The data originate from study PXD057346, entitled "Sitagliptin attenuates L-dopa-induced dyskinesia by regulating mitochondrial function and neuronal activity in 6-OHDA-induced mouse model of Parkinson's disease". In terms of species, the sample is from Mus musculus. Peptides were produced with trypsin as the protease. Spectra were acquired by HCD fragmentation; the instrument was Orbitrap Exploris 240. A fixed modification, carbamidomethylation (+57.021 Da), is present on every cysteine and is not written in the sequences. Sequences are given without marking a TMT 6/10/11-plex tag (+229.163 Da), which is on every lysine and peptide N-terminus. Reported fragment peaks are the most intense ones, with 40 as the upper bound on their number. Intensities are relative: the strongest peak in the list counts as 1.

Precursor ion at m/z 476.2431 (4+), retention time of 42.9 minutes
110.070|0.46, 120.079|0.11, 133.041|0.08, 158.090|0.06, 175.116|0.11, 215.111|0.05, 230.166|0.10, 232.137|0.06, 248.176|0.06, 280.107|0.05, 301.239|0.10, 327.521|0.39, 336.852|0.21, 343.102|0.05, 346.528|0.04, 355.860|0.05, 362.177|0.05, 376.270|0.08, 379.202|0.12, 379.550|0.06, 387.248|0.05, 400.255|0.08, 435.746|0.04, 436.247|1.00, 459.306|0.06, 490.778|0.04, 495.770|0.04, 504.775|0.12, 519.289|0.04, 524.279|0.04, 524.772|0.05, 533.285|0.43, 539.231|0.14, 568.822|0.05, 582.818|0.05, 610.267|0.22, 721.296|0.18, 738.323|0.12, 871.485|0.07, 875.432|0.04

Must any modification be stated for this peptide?
No.

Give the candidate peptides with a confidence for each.
RLWADHGVQACFGR
P(correct): 99%

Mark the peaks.
436.25 = b5 2+; 110.07 = imm. H; 533.29 = b7 2+; 610.27 = y5; 336.85 = b6 3+; 721.30 = y6-NH3; 539.23 = y4; 738.32 = y6; 379.20 = y3; 504.78 = b6 2+; 175.12 = y1; 120.08 = imm. F; 230.17 = tag ion; 133.04 = imm. C(cam); 871.49 = b5; 158.09 = y1-NH3; 232.14 = y2; 524.77 = b7-NH3 2+; 355.86 = b7 3+; 362.18 = y3-NH3; 582.82 = b8 2+; 215.11 = y2-NH3; 495.77 = b6-H2O 2+; 524.28 = b7-H2O 2+

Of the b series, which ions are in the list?
b5, b6, b7 and b8.